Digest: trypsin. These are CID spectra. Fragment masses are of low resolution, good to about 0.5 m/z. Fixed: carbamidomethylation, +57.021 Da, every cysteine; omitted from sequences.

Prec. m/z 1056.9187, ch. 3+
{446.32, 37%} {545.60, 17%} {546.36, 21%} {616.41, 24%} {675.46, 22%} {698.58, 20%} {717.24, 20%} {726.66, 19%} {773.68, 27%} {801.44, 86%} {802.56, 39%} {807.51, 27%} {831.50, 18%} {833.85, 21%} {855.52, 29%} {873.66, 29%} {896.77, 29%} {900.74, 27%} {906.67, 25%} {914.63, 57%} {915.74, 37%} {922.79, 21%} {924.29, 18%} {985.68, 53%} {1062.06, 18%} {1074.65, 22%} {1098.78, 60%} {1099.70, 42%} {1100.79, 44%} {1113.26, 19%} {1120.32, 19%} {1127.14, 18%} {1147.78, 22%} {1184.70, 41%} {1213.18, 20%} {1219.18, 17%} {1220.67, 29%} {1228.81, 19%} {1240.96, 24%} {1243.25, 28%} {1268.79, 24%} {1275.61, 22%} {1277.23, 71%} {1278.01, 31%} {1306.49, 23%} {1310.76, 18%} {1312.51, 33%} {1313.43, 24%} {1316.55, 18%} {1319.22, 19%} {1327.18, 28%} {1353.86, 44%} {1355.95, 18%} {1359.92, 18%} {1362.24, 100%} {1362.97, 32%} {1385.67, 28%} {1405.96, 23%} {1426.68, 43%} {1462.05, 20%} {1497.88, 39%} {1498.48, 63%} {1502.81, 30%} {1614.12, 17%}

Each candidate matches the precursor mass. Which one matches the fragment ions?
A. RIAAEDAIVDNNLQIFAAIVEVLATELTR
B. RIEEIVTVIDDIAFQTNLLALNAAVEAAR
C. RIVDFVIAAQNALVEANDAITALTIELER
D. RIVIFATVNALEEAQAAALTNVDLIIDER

B.

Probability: 98%
Peak labels: 1362.24 b25^2, 801.44 y8, 1277.23 b23^2, 1098.78 y11, 914.63 y9, 985.68 y10, 1426.68 b26^2 or y14, 1099.70 y11 M+1, 1184.70 b21^2, 802.56 y8 M+1, 1497.88 b28^2, 446.32 y4, 915.74 y9 M+1, 1312.51 y25-H2O^2 or b24^2, 1385.67 y26^2, 616.41 y6, 922.79 b16^2, 545.60 y5